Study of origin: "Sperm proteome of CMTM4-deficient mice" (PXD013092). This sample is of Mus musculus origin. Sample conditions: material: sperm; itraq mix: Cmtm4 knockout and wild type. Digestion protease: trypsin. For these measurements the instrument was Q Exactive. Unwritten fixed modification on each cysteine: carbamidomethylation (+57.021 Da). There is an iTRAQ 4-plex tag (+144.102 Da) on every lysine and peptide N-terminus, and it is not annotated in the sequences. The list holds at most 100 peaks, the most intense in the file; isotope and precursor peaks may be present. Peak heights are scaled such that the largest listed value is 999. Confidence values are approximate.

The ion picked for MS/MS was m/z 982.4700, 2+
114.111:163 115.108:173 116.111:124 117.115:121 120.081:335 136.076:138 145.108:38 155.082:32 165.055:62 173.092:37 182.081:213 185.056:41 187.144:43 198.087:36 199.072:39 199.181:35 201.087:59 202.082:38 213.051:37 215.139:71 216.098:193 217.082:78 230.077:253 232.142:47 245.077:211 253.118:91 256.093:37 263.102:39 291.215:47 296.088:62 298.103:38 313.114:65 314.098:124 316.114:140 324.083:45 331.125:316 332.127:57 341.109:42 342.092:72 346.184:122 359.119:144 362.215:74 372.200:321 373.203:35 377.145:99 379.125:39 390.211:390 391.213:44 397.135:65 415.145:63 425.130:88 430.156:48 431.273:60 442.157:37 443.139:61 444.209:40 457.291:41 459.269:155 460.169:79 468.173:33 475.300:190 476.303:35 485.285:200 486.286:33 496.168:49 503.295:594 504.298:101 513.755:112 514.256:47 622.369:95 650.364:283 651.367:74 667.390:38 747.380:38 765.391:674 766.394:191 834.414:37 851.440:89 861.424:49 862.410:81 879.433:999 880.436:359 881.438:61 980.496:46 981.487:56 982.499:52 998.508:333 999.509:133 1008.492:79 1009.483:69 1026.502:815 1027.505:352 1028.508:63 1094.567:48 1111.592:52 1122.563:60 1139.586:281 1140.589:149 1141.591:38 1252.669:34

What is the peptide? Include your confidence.
SGTIFDNFLITNDEAY (confidence 99%)

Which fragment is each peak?
reporter = 114.111, reporter = 115.108, reporter = 116.111, reporter = 117.115, imm F = 120.081, imm Y = 136.076, whole tag = 145.108, internal EA-CO = 173.092, y1+ = 182.081, internal TI-CO = 187.144, internal TN-H2O = 198.087, internal EA = 201.087, internal DN-CO = 202.082, internal TI = 215.139, internal TN = 216.098, internal DE-CO = 217.082, internal DN = 230.077, b1+ = 232.142, internal DE = 245.077, y2+ = 253.118, internal FD = 263.102, internal DEA-H2O = 298.103, internal TND-H2O = 313.114, internal DEA = 316.114, internal TND = 331.125, internal TND isotope = 332.127, internal NDE-H2O = 341.109, internal NDE = 359.119, a3+ = 362.215, b3-H2O+ = 372.200, b3-H2O+ isotope = 373.203, internal FDN = 377.145, b3+ = 390.211, b3+ isotope = 391.213, internal NDEA = 430.156, internal ITND = 444.209, internal TNDE = 460.169, a4+ = 475.300, a4+ isotope = 476.303, b4-H2O+ = 485.285, b4-H2O+ isotope = 486.286, b4+ = 503.295, b4+ isotope = 504.298, a5+ = 622.369, b5+ = 650.364, b5+ isotope = 651.367, b6-H2O+ = 747.380, b6+ = 765.391, b6+ isotope = 766.394, a7+ = 851.440, b7-H2O+ = 861.424, b7-NH3+ = 862.410, b7+ = 879.433, b7+ isotope = 880.436, b7+ 2nd isotope = 881.438, a8+ = 998.508, a8+ isotope = 999.509, b8-H2O+ = 1008.492, b8-NH3+ = 1009.483, b8+ = 1026.502, b8+ isotope = 1027.505, b8+ 2nd isotope = 1028.508, a9+ = 1111.592, b9-NH3+ = 1122.563, b9+ = 1139.586, b9+ isotope = 1140.589, b9+ 2nd isotope = 1141.591, b10+ = 1252.669